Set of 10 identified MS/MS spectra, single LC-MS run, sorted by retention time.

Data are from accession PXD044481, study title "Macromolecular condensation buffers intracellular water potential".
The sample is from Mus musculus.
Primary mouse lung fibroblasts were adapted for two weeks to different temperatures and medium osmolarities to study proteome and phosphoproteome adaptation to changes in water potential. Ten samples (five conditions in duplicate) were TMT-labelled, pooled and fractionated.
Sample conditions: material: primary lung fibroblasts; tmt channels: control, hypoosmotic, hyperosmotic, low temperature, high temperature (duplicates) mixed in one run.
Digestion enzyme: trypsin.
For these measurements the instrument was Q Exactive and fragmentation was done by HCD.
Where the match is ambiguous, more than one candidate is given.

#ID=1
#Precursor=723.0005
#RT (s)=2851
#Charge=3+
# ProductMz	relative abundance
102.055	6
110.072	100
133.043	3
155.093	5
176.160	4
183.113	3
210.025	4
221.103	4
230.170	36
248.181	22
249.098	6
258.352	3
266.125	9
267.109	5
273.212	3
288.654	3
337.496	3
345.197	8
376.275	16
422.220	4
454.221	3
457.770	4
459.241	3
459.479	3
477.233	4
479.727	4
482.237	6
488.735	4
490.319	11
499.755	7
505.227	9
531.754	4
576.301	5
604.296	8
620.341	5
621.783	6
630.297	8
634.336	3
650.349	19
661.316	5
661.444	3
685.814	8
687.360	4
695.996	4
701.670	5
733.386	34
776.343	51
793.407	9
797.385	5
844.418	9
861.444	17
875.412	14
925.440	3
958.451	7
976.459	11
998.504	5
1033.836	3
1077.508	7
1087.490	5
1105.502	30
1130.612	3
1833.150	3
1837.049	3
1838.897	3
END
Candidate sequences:
1) (tmt)-DC(cam)VGDVTEHQM(ox)C(cam)NK(tmt) (high)
PTMs: a TMT 6/10/11-plex tag on the N-terminus, carbamidomethylation on C2, oxidation on M11, carbamidomethylation on C12 and a TMT 6/10/11-plex tag on K14 | Explained intensity: 76% | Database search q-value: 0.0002 | Protein: Thrombospondin-2 (Thbs2, Q03350) | Species: Mus musculus | Residues whose order the peaks leave open: none
Identified fragments:
| m/z | ion |
|---|---|
| 102.055 | Imm-E |
| 110.072 | Imm-H |
| 133.043 | Imm-C(cam) |
| 230.170 | cleaved tag |
| 249.098 | EH-18 internal |
| 266.125 | HQ internal |
| 267.109 | EH internal |
| 345.197 | b1 |
| 376.275 | y1 |
| 477.233 | a2 |
| 490.319 | y2 |
| 499.755 | y6-64^2+ |
| 505.227 | b2 |
| 531.754 | y6^2+ |
| 576.301 | a3 |
| 604.296 | b3 |
| 621.783 | b9^2+ |
| 650.349 | y3 |
| 661.316 | b4 |
| 685.814 | b10^2+ |
| 701.670 | p-64^3+ |
| 733.386 | y4-64 |
| 776.343 | b5 |
| 797.385 | y4 |
| 861.444 | y5-64 |
| 875.412 | b6 |
| 925.440 | y5 |
| 958.451 | b7-18 |
| 976.459 | b7 |
| 998.504 | y6-64 |
| 1077.508 | a8 |
| 1087.490 | b8-18 |
| 1105.502 | b8 |

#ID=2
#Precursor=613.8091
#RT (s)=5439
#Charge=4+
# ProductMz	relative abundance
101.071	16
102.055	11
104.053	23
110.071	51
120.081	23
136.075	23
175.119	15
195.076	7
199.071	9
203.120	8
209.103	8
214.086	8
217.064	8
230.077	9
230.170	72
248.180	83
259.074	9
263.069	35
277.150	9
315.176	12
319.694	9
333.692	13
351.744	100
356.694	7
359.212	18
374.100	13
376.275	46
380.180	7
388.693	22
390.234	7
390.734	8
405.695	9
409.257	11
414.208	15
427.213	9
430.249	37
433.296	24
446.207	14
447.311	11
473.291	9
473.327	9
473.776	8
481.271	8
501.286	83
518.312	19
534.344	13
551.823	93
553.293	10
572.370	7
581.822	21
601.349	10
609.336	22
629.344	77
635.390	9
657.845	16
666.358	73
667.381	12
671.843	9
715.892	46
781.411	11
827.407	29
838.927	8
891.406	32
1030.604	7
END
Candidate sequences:
1) (tmt)-EAAQM(ox)DMVNDGVEDLRGK(tmt) (high)
PTMs: a TMT 6/10/11-plex tag on the N-terminus, oxidation on M5 and a TMT 6/10/11-plex tag on K18 | Explained intensity: 64% | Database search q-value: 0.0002 | Protein: Glutathione S-transferase P 1 (Gstp1, P19157) | Species: Mus musculus | Residues whose order the peaks leave open: G11-V12, L15-R16
Identified fragments:
| m/z | ion |
|---|---|
| 101.071 | Imm-Q |
| 102.055 | Imm-E |
| 104.053 | Imm-M |
| 230.077 | ND internal |
| 230.170 | cleaved tag |
| 263.069 | M(ox)D internal |
| 351.744 | y4^2+ |
| 359.212 | b1 |
| 376.275 | y1 |
| 409.257 | y5^2+ |
| 430.249 | b2 |
| 433.296 | y2 |
| 473.291 | a3 |
| 473.776 | y6^2+ |
| 501.286 | b3 |
| 551.823 | y8^2+ |
| 572.370 | y3-17 |
| 601.349 | a4 |
| 609.336 | y9^2+ |
| 629.344 | b4 |
| 657.845 | y10-17^2+ |
| 666.358 | y10^2+ |
| 715.892 | y11^2+ |
| 781.411 | y12^2+ |
| 827.407 | b6-64 |
| 838.927 | y13^2+ |
| 891.406 | b6 |

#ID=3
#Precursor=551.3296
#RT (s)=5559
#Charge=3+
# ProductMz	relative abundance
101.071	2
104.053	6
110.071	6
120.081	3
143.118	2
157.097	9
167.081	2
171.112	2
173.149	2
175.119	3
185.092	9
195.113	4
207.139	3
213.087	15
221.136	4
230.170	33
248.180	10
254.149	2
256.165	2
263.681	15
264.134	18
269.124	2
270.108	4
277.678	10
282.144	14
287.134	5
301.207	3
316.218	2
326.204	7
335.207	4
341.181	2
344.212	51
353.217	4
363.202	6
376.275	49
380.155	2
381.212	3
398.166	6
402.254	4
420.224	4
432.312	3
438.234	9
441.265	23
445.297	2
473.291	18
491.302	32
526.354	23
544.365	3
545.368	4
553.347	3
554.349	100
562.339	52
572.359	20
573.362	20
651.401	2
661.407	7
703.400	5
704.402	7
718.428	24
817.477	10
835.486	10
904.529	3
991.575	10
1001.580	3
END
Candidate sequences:
1) (tmt)-NPLPPSVGVADK(tmt) (high)
PTMs: a TMT 6/10/11-plex tag on the N-terminus and a TMT 6/10/11-plex tag on K12 | Explained intensity: 72% | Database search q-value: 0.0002 | Protein: SERPINE1 mRNA-binding protein 1 (Serbp1, Q9CY58) | Species: Mus musculus | Residues whose order the peaks leave open: none
Identified fragments:
| m/z | ion |
|---|---|
| 143.118 | VA-28 internal |
| 157.097 | VG internal |
| 167.081 | PS-18 internal |
| 171.112 | VA internal |
| 185.092 | PS internal |
| 195.113 | PP internal |
| 230.170 | cleaved tag |
| 256.165 | VGV internal |
| 264.134 | PPS-18 internal |
| 282.144 | PPS internal |
| 316.218 | a1 |
| 341.181 | PSVG internal |
| 344.212 | b1 |
| 376.275 | y1 |
| 381.212 | PPSV internal |
| 438.234 | PPSVG internal |
| 441.265 | b2 |
| 473.291 | y2-18 |
| 491.302 | y2 |
| 526.354 | a3 |
| 554.349 | b3 |
| 562.339 | y3 |
| 651.401 | b4 |
| 661.407 | y4 |
| 718.428 | y5 |
| 817.477 | b6-18 |
| 835.486 | b6 |
| 904.529 | y7 |
| 991.575 | b8 |
| 1001.580 | y8 |

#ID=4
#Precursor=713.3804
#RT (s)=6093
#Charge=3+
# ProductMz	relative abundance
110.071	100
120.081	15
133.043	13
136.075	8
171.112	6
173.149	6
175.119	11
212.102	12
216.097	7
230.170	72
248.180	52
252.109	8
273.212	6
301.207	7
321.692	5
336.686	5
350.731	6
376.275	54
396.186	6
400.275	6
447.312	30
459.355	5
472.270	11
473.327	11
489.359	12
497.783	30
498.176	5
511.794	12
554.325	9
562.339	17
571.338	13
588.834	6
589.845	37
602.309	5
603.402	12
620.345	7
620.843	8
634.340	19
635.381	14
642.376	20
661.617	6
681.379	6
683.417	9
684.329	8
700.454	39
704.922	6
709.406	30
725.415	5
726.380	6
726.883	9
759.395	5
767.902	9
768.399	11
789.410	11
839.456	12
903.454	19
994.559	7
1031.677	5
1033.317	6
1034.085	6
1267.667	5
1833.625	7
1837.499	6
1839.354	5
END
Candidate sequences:
1) (tmt)-NQVAM(ox)NPTNTIFDAK(tmt) (high)
PTMs: a TMT 6/10/11-plex tag on the N-terminus, oxidation on M5 and a TMT 6/10/11-plex tag on K15 | Explained intensity: 33% | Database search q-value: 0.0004 | Residues whose order the peaks leave open: N1-Q2, P7-I11
Identified fragments:
| m/z | ion |
|---|---|
| 120.081 | Imm-F |
| 230.170 | cleaved tag |
| 376.275 | y1 |
| 447.312 | y2 |
| 472.270 | b2 |
| 562.339 | y3 |
| 571.338 | b3 |
| 642.376 | b4 |
| 709.406 | y4 |
| 725.415 | b5-64 |
| 789.410 | b5 |
| 839.456 | b6-64 |
| 903.454 | b6 |

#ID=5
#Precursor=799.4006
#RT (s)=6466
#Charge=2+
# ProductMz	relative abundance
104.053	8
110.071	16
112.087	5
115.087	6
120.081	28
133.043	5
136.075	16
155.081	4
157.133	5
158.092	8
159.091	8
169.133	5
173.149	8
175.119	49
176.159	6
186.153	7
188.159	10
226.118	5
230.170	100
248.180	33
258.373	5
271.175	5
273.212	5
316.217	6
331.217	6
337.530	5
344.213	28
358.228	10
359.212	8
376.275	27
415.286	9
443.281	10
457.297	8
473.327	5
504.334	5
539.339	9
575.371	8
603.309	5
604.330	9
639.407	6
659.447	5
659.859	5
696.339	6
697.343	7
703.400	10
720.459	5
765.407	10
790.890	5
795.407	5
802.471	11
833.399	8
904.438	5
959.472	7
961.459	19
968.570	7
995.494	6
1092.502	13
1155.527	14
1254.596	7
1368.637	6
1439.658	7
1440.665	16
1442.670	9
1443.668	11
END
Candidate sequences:
1) (tmt)-NVC(cam)TEAGMFAIR (high)
PTMs: a TMT 6/10/11-plex tag on the N-terminus and carbamidomethylation on C3 | Explained intensity: 50% | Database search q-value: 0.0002 | Protein: 26S proteasome regulatory subunit 10B (Psmc6, P62334) | Species: Mus musculus | Residues whose order the peaks leave open: T4-E5, F9-I11
Identified fragments:
| m/z | ion |
|---|---|
| 104.053 | Imm-M |
| 112.087 | Imm-R-17 |
| 120.081 | Imm-F |
| 133.043 | Imm-C(cam) |
| 158.092 | y1-17 |
| 175.119 | y1 |
| 230.170 | cleaved tag |
| 271.175 | y2-17 |
| 316.217 | a1 |
| 344.213 | b1 |
| 415.286 | a2 |
| 443.281 | b2 |
| 603.309 | b3 |
| 765.407 | y7 |
| 790.890 | p-17^2+ |
| 833.399 | b5 |
| 904.438 | b6 |
| 961.459 | b7 |
| 995.494 | y9 |
| 1092.502 | b8 |
| 1155.527 | y10 |
| 1254.596 | y11 |

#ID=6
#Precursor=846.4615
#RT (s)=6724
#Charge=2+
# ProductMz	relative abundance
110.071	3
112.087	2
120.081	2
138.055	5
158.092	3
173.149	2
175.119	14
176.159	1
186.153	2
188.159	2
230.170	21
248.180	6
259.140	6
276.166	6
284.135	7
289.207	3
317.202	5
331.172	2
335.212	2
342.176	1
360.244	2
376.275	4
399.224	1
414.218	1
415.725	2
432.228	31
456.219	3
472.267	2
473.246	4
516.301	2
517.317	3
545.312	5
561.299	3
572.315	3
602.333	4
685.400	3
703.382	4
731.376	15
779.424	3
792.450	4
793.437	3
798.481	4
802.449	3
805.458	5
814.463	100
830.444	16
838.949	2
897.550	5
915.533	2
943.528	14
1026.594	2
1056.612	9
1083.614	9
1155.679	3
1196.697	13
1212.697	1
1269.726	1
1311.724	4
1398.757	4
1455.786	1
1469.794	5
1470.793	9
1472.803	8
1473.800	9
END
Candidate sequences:
1) (tmt)-SDIGEVILVGGM(ox)TR (high)
PTMs: a TMT 6/10/11-plex tag on the N-terminus and oxidation on M12 | Explained intensity: 77% | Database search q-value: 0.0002 | Protein: Stress-70 protein, mitochondrial (Hspa9, P38647) | Species: Mus musculus | Residues whose order the peaks leave open: none
Identified fragments:
| m/z | ion |
|---|---|
| 112.087 | Imm-R-17 |
| 158.092 | y1-17 |
| 175.119 | y1 |
| 230.170 | cleaved tag |
| 259.140 | y2-17 |
| 276.166 | y2 |
| 289.207 | a1 |
| 317.202 | b1 |
| 399.224 | IGEV internal |
| 414.218 | b2-18 |
| 432.228 | b2 |
| 472.267 | y9-18^2+ |
| 473.246 | y5-64 |
| 517.317 | a3 |
| 545.312 | b3 |
| 572.315 | y6-64 |
| 602.333 | b4 |
| 685.400 | y7-64 |
| 703.382 | a5 |
| 731.376 | b5 |
| 798.481 | y8-64 |
| 802.449 | a6 |
| 814.463 | p-64^2+ |
| 830.444 | b6 |
| 897.550 | y9-64 |
| 915.533 | a7 |
| 943.528 | b7 |
| 1026.594 | y10-64 |
| 1056.612 | b8 |
| 1083.614 | y11-64 |
| 1155.679 | b9 |
| 1196.697 | y12-64 |
| 1212.697 | b10 |
| 1269.726 | b11 |
| 1311.724 | y13-64 |
| 1398.757 | b12-18 |

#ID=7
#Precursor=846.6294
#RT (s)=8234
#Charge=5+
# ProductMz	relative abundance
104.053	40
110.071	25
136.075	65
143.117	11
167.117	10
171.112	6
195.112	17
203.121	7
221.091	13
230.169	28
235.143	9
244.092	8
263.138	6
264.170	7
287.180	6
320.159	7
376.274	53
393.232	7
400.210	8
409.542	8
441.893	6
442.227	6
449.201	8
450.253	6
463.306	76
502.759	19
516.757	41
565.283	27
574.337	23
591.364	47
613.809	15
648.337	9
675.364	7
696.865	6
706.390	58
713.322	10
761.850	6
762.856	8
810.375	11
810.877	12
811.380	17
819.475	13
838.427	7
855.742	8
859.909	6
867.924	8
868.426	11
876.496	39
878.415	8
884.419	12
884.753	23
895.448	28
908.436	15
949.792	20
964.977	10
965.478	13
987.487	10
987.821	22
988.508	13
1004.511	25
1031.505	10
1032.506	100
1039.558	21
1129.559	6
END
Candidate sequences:
1) (tmt)-YGPQYGHPPPPPPPPDYGPHADSPVLMVYGLDQSK(tmt) (high)
PTMs: a TMT 6/10/11-plex tag on the N-terminus and a TMT 6/10/11-plex tag on K35 | Explained intensity: 80% | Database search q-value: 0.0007 | Protein: Heterogeneous nuclear ribonucleoprotein L (Hnrnpl, Q8R081) | Species: Mus musculus | Residues whose order the peaks leave open: P3-Q4, P10-S23, P24-V25, M27-V28
Identified fragments:
| m/z | ion |
|---|---|
| 104.053 | Imm-M |
| 110.071 | Imm-H |
| 136.075 | Imm-Y |
| 143.117 | GL-28 internal |
| 167.117 | PP-28 internal |
| 171.112 | GL internal |
| 195.112 | PP internal |
| 221.091 | YG internal |
| 230.169 | cleaved tag |
| 235.143 | VY-28 internal |
| 244.092 | DQ internal |
| 263.138 | VY internal |
| 287.180 | y3-18^2+ |
| 320.159 | VYG internal |
| 376.274 | y1 |
| 393.232 | b1 |
| 449.201 | YGLD internal |
| 450.253 | b2 |
| 463.306 | y2 |
| 516.757 | b7^2+ |
| 565.283 | b8^2+ |
| 574.337 | y3-17 |
| 591.364 | y3 |
| 613.809 | b9^2+ |
| 675.364 | b4 |
| 706.390 | y4 |
| 819.475 | y5 |
| 838.427 | b5 |
| 876.496 | y6 |
| 878.415 | b6-17 |
| 884.419 | b23^3+ |
| 884.753 | b23^3+ iso1 |
| 895.448 | b6 |
| 949.792 | b25^3+ |
| 987.487 | b26^3+ |
| 987.821 | b26^3+ iso1 |
| 1004.511 | a7 |
| 1032.506 | b7 |
| 1039.558 | y7 |
| 1129.559 | b8 |

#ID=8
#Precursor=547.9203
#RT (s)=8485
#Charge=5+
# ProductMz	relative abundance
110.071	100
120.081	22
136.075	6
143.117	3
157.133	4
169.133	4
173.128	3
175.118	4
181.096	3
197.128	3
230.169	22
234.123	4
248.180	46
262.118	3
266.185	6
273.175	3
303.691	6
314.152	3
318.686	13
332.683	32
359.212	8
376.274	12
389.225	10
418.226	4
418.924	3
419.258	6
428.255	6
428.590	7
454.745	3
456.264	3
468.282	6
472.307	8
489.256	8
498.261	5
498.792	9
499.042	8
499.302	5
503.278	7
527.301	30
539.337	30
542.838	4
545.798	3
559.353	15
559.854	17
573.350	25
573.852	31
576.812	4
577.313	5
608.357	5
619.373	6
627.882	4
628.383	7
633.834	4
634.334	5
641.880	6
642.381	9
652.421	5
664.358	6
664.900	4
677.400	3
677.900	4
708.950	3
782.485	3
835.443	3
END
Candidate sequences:
1) (tmt)-EPAHLMSLFGGK(tmt)PM(ox)IIYK(tmt) (fairly high)
PTMs: a TMT 6/10/11-plex tag on the N-terminus, a TMT 6/10/11-plex tag on K12, oxidation on M14 and a TMT 6/10/11-plex tag on K18 | Explained intensity: 51% | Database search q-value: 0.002 | Protein: Gelsolin (Gsn, P13020) | Species: Mus musculus | Residues whose order the peaks leave open: L8-I15
Identified fragments:
| m/z | ion |
|---|---|
| 110.071 | Imm-H |
| 120.081 | Imm-F |
| 136.075 | Imm-Y |
| 230.169 | cleaved tag |
| 262.118 | FGG internal |
| 332.683 | b4^2+ |
| 359.212 | b1 |
| 376.274 | y1 |
| 389.225 | b5^2+ |
| 454.745 | b6^2+ |
| 456.264 | b2 |
| 472.307 | GGK(tmt) internal |
| 489.256 | b7-18^2+ |
| 498.261 | b7^2+ |
| 499.302 | a3 |
| 527.301 | b3 |
| 539.337 | y2 |
| 545.798 | b8-18^2+ |
| 619.373 | FGGK(tmt) internal |
| 652.421 | y3 |
| 664.358 | b4 |

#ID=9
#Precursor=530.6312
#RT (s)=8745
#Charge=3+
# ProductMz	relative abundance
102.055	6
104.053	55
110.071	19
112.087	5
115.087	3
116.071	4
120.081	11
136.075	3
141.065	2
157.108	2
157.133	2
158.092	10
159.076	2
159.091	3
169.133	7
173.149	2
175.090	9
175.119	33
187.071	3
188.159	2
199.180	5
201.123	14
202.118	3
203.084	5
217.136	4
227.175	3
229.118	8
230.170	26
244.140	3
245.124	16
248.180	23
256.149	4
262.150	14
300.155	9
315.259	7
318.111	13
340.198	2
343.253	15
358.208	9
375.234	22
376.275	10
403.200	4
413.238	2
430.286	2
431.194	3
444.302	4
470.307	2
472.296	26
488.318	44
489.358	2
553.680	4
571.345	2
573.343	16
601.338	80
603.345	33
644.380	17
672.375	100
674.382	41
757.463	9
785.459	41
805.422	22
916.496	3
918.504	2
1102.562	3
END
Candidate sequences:
1) (tmt)-LEEALMADILSR (high)
PTMs: a TMT 6/10/11-plex tag on the N-terminus | Explained intensity: 86% | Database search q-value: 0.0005 | Protein: Methyl-CpG-binding domain protein 2 (Mbd2, Q9Z2E1) | Species: Mus musculus | Residues whose order the peaks leave open: none
Identified fragments:
| m/z | ion |
|---|---|
| 102.055 | Imm-E |
| 104.053 | Imm-M |
| 112.087 | Imm-R-17 |
| 157.108 | y1-18 |
| 158.092 | y1-17 |
| 159.076 | AD-28 internal |
| 175.090 | MA-28 internal |
| 175.119 | y1 |
| 187.071 | AD internal |
| 199.180 | IL-28 internal |
| 201.123 | LS internal |
| 203.084 | MA internal |
| 227.175 | IL internal |
| 229.118 | DI internal |
| 230.170 | cleaved tag |
| 244.140 | y2-18 |
| 245.124 | y2-17 |
| 262.150 | y2 |
| 300.155 | ADI internal |
| 315.259 | a1 |
| 318.111 | MAD internal |
| 343.253 | b1 |
| 358.208 | y3-17 |
| 375.234 | y3 |
| 413.238 | ADIL internal |
| 431.194 | LMAD internal |
| 444.302 | a2 |
| 470.307 | y4-18 |
| 472.296 | b2 |
| 488.318 | y4 |
| 573.343 | a3 |
| 601.338 | b3 |
| 603.345 | y5 |
| 644.380 | a4 |
| 672.375 | b4 |
| 674.382 | y6 |
| 757.463 | a5 |
| 785.459 | b5 |
| 805.422 | y7 |
| 916.496 | b6 |
| 918.504 | y8 |
| 1102.562 | b8 |

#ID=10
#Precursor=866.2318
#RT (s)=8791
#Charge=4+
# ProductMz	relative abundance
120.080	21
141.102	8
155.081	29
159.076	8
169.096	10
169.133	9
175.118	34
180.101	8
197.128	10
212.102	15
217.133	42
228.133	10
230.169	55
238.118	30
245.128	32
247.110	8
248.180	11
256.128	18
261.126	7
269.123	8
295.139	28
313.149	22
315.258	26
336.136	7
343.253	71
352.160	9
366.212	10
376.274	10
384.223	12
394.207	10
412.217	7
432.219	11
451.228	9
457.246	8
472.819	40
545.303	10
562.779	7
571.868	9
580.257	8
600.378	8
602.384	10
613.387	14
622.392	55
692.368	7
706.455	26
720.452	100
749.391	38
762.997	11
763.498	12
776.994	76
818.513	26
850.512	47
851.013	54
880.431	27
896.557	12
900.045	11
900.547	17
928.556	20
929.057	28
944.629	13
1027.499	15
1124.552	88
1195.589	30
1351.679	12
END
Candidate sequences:
1) (tmt)-LPFK(tmt)PTTPVIM(ox)VGPGTGVAPFMGFIQER (high)
PTMs: a TMT 6/10/11-plex tag on the N-terminus, a TMT 6/10/11-plex tag on K4 and oxidation on M11 | Explained intensity: 85% | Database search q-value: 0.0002 | Protein: NADPH--cytochrome P450 reductase (Por, P37040) | Species: Mus musculus | Residues whose order the peaks leave open: P2-K4, P5-T6, P8-V9, P14-T16, G17-V18, Q26-E27
Identified fragments:
| m/z | ion |
|---|---|
| 120.080 | Imm-F |
| 141.102 | AP-28 internal |
| 155.081 | GP internal |
| 159.076 | GT internal |
| 169.096 | AP internal |
| 169.133 | PV-28 internal |
| 175.118 | y1 |
| 197.128 | PV internal |
| 212.102 | GPG internal |
| 217.133 | PF-28 internal |
| 228.133 | GVA internal |
| 230.169 | cleaved tag |
| 238.118 | PGT-18 internal |
| 245.128 | PF internal |
| 247.110 | M(ox)V internal |
| 256.128 | PGT internal |
| 261.126 | IM(ox) internal |
| 313.149 | GPGT internal |
| 315.258 | a1 |
| 336.136 | FMG internal |
| 343.253 | b1 |
| 412.217 | PGTGV internal |
| 432.219 | y3 |
| 457.246 | PVIM(ox) internal |
| 472.819 | b4^2+ |
| 545.303 | y4 |
| 562.779 | y9^2+ |
| 571.868 | b6^2+ |
| 580.257 | PFMGF internal |
| 602.384 | PFK(tmt) internal |
| 613.387 | b7-18^2+ |
| 622.392 | b7^2+ |
| 692.368 | y5 |
| 720.452 | b9^2+ |
| 749.391 | y6 |
| 776.994 | b10^2+ |
| 850.512 | b11^2+ |
| 851.013 | b11^2+ iso1 |
| 880.431 | y7 |
| 900.045 | b12^2+ |
| 900.547 | b12^2+ iso1 |
| 928.556 | b13^2+ |
| 929.057 | b13^2+ iso1 |
| 944.629 | b4 |
| 1027.499 | y8 |
| 1124.552 | y9 |
| 1195.589 | y10 |
| 1351.679 | y12 |